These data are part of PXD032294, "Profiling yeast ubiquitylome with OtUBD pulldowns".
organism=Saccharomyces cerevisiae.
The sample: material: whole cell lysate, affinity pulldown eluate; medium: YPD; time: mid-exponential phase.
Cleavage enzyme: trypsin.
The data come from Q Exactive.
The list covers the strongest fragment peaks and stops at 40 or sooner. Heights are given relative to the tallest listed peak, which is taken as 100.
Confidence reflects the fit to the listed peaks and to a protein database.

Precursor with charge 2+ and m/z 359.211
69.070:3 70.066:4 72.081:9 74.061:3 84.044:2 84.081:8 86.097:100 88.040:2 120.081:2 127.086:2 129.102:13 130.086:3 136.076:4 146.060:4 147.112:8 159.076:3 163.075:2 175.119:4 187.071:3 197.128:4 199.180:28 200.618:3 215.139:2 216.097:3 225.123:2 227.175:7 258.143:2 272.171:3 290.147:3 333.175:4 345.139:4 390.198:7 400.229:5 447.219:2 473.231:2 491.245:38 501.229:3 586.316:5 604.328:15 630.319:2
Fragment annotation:
  147.112 y1
  333.175 y3
  390.198 y4
  491.245 y5
  604.328 y6
  227.175 b2
  129.102 y1-H2O
  130.086 y1-NH3
  258.143 y2-H2O
  473.231 y5-H2O
  586.316 y6-H2O
  199.180 a2
  159.076 internal TG
  187.071 internal GE
  197.128 internal LT-H2O
  215.139 internal LT
  216.097 internal TGG
  345.139 internal TGGE
  74.061 T immonium
  84.044 E-H2O immonium
  84.081 K-NH3 immonium
  86.097 L/I immonium
Likeliest peptide: ILTGGEK
Est. probability: 99%
Close rivals: none in contention
Modified residues: none | Calculated monoisotopic mass: 716.4069 Da | Intensity explained: 82% | Cleavages seen: 5 of 6 | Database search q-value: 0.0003 | Source protein: Magnesium-activated aldehyde dehydrogenase, cytosolic (ALD6, P54115) | Position in protein: 372-378 | Organism: Saccharomyces cerevisiae